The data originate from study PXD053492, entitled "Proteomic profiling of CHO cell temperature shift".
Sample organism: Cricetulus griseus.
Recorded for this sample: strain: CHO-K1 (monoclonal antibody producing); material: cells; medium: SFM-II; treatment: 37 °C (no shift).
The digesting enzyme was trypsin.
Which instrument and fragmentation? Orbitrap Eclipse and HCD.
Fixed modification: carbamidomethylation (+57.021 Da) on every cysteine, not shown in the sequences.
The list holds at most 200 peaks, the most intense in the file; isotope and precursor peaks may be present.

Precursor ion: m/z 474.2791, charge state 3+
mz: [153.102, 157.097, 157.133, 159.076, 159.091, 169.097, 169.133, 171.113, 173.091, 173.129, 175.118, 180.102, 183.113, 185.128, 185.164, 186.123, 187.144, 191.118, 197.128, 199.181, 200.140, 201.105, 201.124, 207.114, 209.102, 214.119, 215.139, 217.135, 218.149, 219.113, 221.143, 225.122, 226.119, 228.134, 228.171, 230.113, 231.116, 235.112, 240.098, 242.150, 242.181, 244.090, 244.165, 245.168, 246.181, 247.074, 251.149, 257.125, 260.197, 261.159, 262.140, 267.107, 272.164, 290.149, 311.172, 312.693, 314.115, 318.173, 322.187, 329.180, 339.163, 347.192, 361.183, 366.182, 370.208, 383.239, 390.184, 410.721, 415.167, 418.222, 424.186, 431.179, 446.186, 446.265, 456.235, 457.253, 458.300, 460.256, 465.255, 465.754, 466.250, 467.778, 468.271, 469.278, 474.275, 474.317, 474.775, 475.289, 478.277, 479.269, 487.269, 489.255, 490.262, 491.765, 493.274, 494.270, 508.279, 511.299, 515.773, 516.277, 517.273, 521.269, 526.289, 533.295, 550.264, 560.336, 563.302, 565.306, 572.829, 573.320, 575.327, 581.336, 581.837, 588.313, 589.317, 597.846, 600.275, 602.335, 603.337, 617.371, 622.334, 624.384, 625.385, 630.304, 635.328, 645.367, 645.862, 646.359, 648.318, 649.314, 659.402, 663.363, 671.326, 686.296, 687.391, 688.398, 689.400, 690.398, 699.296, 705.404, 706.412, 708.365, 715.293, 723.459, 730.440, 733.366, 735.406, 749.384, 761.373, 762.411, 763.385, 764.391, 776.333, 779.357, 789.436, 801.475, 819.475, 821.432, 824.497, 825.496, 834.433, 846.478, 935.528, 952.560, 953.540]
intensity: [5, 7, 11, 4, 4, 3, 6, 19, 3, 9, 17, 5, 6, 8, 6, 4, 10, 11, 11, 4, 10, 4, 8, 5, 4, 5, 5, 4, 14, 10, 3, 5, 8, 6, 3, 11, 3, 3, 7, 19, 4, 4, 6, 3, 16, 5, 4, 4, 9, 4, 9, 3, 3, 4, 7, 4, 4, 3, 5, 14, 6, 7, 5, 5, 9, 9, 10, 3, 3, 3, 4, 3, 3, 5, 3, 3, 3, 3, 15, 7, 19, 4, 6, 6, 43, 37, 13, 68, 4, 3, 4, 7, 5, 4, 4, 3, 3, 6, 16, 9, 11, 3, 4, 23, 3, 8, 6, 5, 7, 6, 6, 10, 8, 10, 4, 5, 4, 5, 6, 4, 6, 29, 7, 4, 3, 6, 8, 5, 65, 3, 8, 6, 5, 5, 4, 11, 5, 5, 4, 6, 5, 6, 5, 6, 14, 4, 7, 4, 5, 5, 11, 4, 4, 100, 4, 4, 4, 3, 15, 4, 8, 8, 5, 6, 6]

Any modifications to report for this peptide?
No modifications to list.

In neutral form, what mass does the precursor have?
By the relation M = (m/z − 1.00728) × 3, M is 1419.815 Da.

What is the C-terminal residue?
Lysine, symbol K.

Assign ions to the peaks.
ion	m/z
b2-NH3	225.122
y2-H2O	228.171
b2	242.150
y2	246.181
y5^2	312.693
b3	370.208
y3	383.239
y8-H2O^2	467.778
precursor-H2O^3	468.271
b4	469.278
y4-NH3	494.270
y4	511.299
y10-H2O^2	581.336
y10-H2O^2 M+1	581.837
y5	624.384
y5 M+1	625.385
y11-H2O^2	645.367
y11-NH3^2	645.862
y11-NH3^2 M+1	646.359
y6	723.459
y7	824.497
y7 M+1	825.496
y8-NH3	935.528
y8	952.560

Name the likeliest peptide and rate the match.
IQQVQTVLQHVK
P(correct): 0.99
Probably mixed in: GLMDSVEAK/2 at m/z 475.23, with b2 171.113, y2 218.149, y3 347.192, y5 533.295, y6 648.318, y7 779.357